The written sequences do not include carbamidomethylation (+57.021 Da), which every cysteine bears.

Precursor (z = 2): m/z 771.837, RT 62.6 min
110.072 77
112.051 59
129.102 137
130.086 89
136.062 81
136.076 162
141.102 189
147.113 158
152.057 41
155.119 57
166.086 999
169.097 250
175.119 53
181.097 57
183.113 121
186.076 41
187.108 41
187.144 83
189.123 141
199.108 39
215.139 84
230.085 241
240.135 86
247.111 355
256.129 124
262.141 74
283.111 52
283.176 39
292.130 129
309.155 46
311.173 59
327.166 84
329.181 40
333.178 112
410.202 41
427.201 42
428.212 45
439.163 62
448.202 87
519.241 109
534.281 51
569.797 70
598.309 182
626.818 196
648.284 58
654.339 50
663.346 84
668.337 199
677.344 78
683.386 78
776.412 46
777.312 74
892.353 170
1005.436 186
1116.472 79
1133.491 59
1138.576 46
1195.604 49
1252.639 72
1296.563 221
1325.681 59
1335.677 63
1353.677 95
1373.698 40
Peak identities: y1 +K at 147.113, y2 +D at 262.141, y3 +A at 333.178, y4 +D at 448.202, y5 +A at 519.241, y6 +E at 648.284, y8 +DE at 892.353, y9 +L at 1005.436, y10 +Q at 1133.491, y11 +Y at 1296.563, b2 +VM[Oxidation] at 247.111, y1-H2O at 129.102, y1-NH3 at 130.086, y10-NH3 at 1116.472, b2-CH4SO at 183.113, internal M[Oxidation]YQ at 439.163, imm(Y) at 136.076
Best hit: VM[Oxidation]YQLDEEADADK - secure
Modifications: oxidation on M2
Intensity explained: 32%
From protein: Eukaryotic translation initiation factor 3 subunit G (eif-3.G, Q19706)
Protein's organism: Caenorhabditis elegans

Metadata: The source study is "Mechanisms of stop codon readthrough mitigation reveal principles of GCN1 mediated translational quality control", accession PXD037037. The study covers Caenorhabditis elegans and Homo sapiens. Digestion was done with trypsin. Spectra from Q Exactive HF, fragmentation method HCD.